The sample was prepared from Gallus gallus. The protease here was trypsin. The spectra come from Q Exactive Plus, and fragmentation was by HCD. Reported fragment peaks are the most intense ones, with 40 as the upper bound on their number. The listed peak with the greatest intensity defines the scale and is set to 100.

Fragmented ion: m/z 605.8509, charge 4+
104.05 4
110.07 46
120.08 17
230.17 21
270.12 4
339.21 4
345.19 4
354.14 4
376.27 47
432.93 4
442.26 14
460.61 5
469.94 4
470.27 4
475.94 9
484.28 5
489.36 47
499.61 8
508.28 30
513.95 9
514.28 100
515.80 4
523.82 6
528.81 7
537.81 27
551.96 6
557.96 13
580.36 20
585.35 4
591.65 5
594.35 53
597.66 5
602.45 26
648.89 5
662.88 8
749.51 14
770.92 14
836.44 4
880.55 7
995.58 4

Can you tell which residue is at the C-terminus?
K, lysine.

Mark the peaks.
104.05 -> M immonium, 110.07 -> H immonium, 120.08 -> F immonium, 230.17 -> cleaved tag, 345.19 -> b1, 354.14 -> int. HTD, 376.27 -> y1, 442.26 -> b8^3, 475.94 -> b9^3, 489.36 -> y2, 514.28 -> b10^3, 528.81 -> b6-18^2, 537.81 -> b6^2, 557.96 -> b11^3, 585.35 -> b7-18^2, 594.35 -> b7^2, 662.88 -> b8^2, 749.51 -> y4, 770.92 -> b10^2, 836.44 -> b11^2, 880.55 -> y5, 995.58 -> y6

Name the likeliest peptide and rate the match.
1. [+229.1629]-DVDK[+229.1629]GTLHTDMFLLK[+229.1629] (0.99)